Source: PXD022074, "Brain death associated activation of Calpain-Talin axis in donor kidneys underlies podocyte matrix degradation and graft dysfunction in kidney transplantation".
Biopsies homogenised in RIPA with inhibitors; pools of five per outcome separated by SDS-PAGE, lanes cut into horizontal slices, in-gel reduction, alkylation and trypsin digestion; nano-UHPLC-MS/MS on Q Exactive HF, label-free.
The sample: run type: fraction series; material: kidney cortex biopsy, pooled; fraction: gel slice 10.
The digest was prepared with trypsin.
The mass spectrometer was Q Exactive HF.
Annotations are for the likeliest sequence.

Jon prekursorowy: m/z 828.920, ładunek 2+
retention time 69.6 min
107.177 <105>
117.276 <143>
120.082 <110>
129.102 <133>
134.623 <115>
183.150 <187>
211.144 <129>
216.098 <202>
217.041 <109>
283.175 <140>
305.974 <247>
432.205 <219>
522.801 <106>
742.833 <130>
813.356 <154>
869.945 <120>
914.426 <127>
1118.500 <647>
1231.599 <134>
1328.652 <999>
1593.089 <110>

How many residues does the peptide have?
15 residues long.

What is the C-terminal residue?
Arginine (R).

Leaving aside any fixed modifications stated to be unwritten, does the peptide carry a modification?
Yes, the peptide carries carbamidomethylation on C14.

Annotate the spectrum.
120.082,imm. F
183.150,internal LP-CO
211.144,internal LP
216.098,b3
432.205,y3
914.426,y7
1118.500,y9
1231.599,y10
1328.652,y11

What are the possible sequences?
GASLPLGFTFSFPC[Carbamidomethyl]R (probable, 90%)

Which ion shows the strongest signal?
m/z: 1328.652 | Ion: y11 | Description: the last 11 residues (PLGFTFSFPCR), charge 1+